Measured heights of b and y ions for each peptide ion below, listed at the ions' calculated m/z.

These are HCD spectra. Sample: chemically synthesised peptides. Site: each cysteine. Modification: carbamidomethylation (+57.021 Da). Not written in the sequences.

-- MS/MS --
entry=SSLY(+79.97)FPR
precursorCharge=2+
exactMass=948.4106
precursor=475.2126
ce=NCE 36
m/z	Abund	Annotation
175.07	0.120	b2
175.12	0.140	y1
272.17	0.240	y2
388.18	0.080	y5²⁺
419.24	0.290	y3
662.27	1.000	y4
775.35	0.400	y5
862.39	0.070	y6

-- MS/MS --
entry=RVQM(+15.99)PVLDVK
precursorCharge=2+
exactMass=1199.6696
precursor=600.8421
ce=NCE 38
m/z	Abund	Annotation
147.11	1.000	y1
246.18	0.878	y2
256.18	0.049	b2
361.21	0.146	y3
364.20	0.049	b6²⁺
384.24	0.219	b3
474.29	0.073	y4
531.27	0.610	b4
670.41	0.049	y6
727.39	0.171	b6
840.48	0.049	b7
955.50	0.585	b8
1054.57	0.024	b9

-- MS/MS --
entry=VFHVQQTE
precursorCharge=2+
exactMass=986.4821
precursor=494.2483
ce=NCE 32
m/z	Abund	Annotation
148.06	0.670	y1
247.14	0.050	b2
249.11	0.460	y2
306.17	0.100	b5²⁺
370.20	0.040	b6²⁺
371.18	0.010	y6²⁺
377.17	0.020	y3
384.20	1.000	b3
420.72	0.020	b7²⁺
483.27	0.360	b4
611.33	0.400	b5
739.39	0.240	b6
741.35	0.020	y6
840.44	0.040	b7

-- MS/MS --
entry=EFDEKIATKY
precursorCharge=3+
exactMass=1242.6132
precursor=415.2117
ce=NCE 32
m/z	Abund	Annotation
182.08	0.740	y1
310.18	0.930	y2
362.22	0.170	y6²⁺
392.15	0.040	b3
411.22	0.570	y3
426.74	0.170	y7²⁺
482.26	1.000	y4
484.26	0.300	y8²⁺
557.79	0.050	y9²⁺
595.34	0.400	y5
723.44	0.130	y6

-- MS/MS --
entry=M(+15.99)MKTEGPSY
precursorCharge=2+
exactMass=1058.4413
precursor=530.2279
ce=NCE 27
m/z	Abund	Annotation
182.08	1.000	y1
269.11	0.130	y2
279.08	0.150	b2
319.14	0.010	b5²⁺
347.65	0.060	b6²⁺
366.17	0.300	y3
396.17	0.420	b7²⁺
407.18	0.080	b3
423.19	0.200	y4
439.69	0.470	b8²⁺
456.71	0.010	y8²⁺
508.23	0.060	b4
552.23	0.020	y5
637.27	0.220	b5
653.28	0.070	y6
694.29	0.760	b6
781.37	0.330	y7
791.34	0.020	b7
878.37	0.400	b8
912.41	0.090	y8

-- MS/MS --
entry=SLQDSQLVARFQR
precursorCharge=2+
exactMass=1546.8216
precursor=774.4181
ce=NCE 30
m/z	Abund	Annotation
175.12	0.170	y1
201.12	0.050	b2
303.18	0.030	y2
329.18	0.030	b3
444.21	0.040	b4
450.25	0.070	y3
531.24	0.010	b5
552.82	1.000	y9²⁺
610.33	0.050	y10²⁺
674.36	0.060	y11²⁺
677.38	0.010	y5
772.38	0.040	b7
1098.59	0.030	b10
1245.66	0.010	b11
1373.72	0.090	b12